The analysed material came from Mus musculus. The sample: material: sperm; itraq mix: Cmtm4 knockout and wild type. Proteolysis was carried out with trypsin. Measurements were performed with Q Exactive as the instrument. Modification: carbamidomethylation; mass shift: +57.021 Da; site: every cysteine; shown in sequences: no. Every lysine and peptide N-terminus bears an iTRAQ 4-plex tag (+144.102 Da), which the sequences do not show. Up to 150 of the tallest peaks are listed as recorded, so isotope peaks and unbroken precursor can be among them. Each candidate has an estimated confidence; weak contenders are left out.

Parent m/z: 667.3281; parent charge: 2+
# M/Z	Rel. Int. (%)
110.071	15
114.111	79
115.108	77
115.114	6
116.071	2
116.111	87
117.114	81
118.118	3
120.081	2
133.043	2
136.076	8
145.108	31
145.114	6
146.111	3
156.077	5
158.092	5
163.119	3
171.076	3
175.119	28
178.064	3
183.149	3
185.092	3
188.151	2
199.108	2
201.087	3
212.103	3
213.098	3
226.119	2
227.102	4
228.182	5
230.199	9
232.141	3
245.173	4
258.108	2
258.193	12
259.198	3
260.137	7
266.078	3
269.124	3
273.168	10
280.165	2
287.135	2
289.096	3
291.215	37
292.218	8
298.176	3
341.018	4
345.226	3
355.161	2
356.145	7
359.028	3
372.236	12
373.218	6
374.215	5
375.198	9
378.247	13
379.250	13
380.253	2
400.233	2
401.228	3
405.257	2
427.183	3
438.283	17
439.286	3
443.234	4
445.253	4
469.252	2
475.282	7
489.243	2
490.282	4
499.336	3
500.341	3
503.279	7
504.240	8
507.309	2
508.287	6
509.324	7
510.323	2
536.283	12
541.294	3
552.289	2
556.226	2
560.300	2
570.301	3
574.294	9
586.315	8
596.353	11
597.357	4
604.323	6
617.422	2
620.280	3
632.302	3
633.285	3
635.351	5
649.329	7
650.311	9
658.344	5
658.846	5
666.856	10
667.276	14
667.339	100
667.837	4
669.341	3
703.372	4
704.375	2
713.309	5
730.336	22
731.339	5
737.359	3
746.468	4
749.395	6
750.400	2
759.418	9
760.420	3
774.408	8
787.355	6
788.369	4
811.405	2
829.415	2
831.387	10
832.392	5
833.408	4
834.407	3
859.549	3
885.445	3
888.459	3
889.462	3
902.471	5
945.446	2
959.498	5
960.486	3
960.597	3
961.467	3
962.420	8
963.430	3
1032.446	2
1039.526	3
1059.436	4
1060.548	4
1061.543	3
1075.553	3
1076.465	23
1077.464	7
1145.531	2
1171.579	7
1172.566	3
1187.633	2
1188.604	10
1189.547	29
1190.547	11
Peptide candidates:
#1 LNMTPEEAER (secure, 99%)
PTMs: only the fixed ones
Formula: C52[13C]3H92N15[15N]O20S
Precursor mass error: -3.7 ppm
Share of listed intensity explained: 47%
Cleavages seen: 8 of 9
From protein: Eukaryotic translation initiation factor 3 subunit E (Eif3e, P60229)
Measured neutral mass: 1332.642 Da
Ion assignments:
m/z 114.111: tag reporter
m/z 115.108: tag reporter
m/z 115.114: tag reporter
m/z 116.111: tag reporter
m/z 117.114: tag reporter
m/z 118.118: tag reporter M+1
m/z 145.108: intact tag
m/z 146.111: intact tag M+1
m/z 158.092: y1-NH3
m/z 175.119: y1
m/z 230.199: a1
m/z 258.193: b1
m/z 259.198: b1 M+1
m/z 287.135: y2-NH3
m/z 356.145: internal-PEE
m/z 372.236: b2
m/z 375.198: y3
m/z 427.183: internal-PEEA
m/z 475.282: a3
m/z 503.279: b3
m/z 504.240: y4
m/z 556.226: internal-PEEAE
m/z 586.315: b4-H2O
m/z 604.323: b4
m/z 633.285: y5
m/z 713.309: y6-NH3
m/z 730.336: y6
m/z 731.339: y6 M+1
m/z 831.387: y7
m/z 832.392: y7 M+1
m/z 962.420: y8
m/z 963.430: y8 M+1
m/z 1059.436: y9-NH3
m/z 1076.465: y9
m/z 1077.464: y9 M+1